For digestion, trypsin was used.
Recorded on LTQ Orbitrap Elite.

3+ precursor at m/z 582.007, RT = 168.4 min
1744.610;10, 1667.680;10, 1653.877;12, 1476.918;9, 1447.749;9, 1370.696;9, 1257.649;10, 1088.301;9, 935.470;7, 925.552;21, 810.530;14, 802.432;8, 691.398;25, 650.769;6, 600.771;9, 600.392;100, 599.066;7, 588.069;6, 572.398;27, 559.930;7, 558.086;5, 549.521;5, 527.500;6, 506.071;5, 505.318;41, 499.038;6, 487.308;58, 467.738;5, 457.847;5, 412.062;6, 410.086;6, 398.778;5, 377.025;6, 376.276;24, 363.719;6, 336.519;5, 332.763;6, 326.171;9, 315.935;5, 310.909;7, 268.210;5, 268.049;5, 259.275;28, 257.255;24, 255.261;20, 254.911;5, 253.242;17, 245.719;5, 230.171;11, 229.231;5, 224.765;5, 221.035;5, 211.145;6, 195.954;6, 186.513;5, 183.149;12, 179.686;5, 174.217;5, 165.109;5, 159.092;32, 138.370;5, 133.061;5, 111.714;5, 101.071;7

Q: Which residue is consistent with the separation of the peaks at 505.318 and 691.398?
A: The separation is 186.080, consistent with tryptophan (W) at residue mass 186.079.

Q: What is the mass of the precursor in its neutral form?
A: Computed: 1742.999 Da. Method: (m/z − 1.00728) × 3.

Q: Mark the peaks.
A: y_1+ at 376.276, y_2+ at 505.318, y_3+ at 691.398, b_3+ at 487.308, b_4+ at 600.392, b_6+ at 810.530, b_7+ at 925.552, y_4-NH3+ at 802.432, a_4+ at 572.398, int. LP-CO at 183.149, int. LP at 211.145, int. PLD at 326.171, imm Q at 101.071, imm W at 159.092, whole tag at 230.171

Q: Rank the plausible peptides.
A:
- [+229.1629]-GISLPLDQWEK[+229.1629]: 0.99

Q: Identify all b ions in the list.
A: b3, b4, b6 and b7.

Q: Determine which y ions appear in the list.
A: y1, y2 and y3.